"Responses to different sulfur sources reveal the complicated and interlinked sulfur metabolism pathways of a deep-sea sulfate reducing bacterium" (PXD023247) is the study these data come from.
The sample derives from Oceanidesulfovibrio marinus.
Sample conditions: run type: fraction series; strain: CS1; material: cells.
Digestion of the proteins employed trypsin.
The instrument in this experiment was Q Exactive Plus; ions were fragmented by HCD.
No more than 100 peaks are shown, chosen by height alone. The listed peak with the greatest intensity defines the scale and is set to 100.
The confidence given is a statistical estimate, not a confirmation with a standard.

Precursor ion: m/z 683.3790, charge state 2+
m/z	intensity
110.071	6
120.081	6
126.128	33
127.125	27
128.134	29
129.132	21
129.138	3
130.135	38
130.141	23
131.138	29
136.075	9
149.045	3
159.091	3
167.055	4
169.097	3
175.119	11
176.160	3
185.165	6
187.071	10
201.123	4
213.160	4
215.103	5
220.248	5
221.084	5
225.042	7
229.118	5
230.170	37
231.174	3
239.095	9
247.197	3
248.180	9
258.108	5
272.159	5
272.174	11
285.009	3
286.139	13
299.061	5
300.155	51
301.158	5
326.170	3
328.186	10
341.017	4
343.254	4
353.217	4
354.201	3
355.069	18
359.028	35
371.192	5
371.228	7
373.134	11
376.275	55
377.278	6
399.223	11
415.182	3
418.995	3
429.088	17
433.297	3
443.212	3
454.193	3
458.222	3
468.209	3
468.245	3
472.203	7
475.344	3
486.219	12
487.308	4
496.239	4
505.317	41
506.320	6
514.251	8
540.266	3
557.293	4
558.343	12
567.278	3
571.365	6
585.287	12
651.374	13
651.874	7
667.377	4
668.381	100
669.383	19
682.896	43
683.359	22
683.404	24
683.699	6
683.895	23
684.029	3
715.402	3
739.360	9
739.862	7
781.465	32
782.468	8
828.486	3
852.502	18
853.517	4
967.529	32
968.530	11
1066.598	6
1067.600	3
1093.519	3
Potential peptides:
1. ADIVDAIYEK[TMT6plex] (secure)
Calculated mass: 1364.7390 Da; Error: +3.2 ppm; Backbone bonds with an ion: 8 of 9; Protein: Integration host factor subunit alpha (DQK91_03770, A0A6P1ZKF7); Residues the ladder does not order: A1-D2
Fragment assignments:
y1: 376.275
y2: 505.317
y3: 668.381
y4: 781.465
y5: 852.502
y6: 967.529
y7: 1066.598
b2: 187.071
b3: 300.155
b4: 399.223
b5: 514.251
b6: 585.287
y2-H2O: 487.308
b5-H2O: 496.239
b6-H2O: 567.278
a3: 272.159
a4: 371.228
a6: 557.293
internal IV-CO: 185.165
internal DI-CO: 201.123
internal IV: 213.160
internal VD: 215.103
internal DI: 229.118
internal VDA: 286.139
internal DIV: 328.186
internal DIVD: 443.212
imm Y: 136.075
cleaved tag: 230.170
tag reporter: 126.128
tag reporter: 127.125
tag reporter: 128.134
tag reporter: 129.132
tag reporter: 129.138
tag reporter: 130.135
tag reporter: 130.141
tag reporter: 131.138
cleaved tag isotope: 231.174
b3 isotope: 301.158
y1 isotope: 377.278
y2 isotope: 506.320
y3 isotope: 669.383
y4 isotope: 782.468
y6 isotope: 968.530
y7 isotope: 1067.600